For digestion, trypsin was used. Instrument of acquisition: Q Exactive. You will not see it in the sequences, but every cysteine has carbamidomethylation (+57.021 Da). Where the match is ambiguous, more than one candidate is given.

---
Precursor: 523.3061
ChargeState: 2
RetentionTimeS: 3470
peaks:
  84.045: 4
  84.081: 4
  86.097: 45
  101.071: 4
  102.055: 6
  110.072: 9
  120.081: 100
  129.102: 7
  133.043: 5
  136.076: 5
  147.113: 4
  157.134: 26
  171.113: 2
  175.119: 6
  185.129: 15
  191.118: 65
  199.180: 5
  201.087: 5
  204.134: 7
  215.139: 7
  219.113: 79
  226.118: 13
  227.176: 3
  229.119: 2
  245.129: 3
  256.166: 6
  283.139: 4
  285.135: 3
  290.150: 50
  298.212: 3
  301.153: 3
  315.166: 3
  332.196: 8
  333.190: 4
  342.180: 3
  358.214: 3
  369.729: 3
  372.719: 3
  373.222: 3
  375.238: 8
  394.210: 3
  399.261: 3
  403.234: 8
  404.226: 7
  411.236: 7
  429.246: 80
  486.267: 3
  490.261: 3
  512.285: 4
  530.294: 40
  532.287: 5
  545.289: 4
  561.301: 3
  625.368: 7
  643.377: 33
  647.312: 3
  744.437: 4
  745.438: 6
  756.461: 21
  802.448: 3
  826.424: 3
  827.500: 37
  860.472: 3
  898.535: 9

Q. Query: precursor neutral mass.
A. The neutral mass is 1044.598 Da, from (m/z − 1.00728) × 2.

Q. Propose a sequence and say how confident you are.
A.
1. FAALLTPQGK 0.99

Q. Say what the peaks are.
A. 120.081: F immonium; 429.246: y(4); 219.113: b(2); 191.118: a(2); 290.150: b(3); 86.097: L/I immonium; 530.294: y(5); 827.500: y(8); 643.377: y(6); 157.134: internal-AL-CO; 756.461: y(7); 185.129: internal-AL; 226.118: internal-PQ; 898.535: y(9); 332.196: y(3); 375.238: a(4); 403.234: b(4); 215.139: internal-LT; 411.236: y(4)-H2O; 204.134: y(2); 625.368: y(6)-H2O; 129.102: y(1)-H2O; 256.166: internal-AAL; 199.180: internal-LL-CO; 512.285: y(5)-H2O; 283.139: internal-PQG; 147.113: y(1); 84.045: Q-NH3 immonium; 84.081: K-NH3 immonium; 101.071: Q immonium; 369.729: y(7)-H2O++; 298.212: internal-ALL; 315.166: y(3)-NH3; 227.176: internal-LL; 399.261: internal-ALLT

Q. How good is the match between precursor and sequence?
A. +0.8 ppm, based on a calculated m/z of 523.3057.

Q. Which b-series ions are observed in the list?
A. b2, b3 and b4.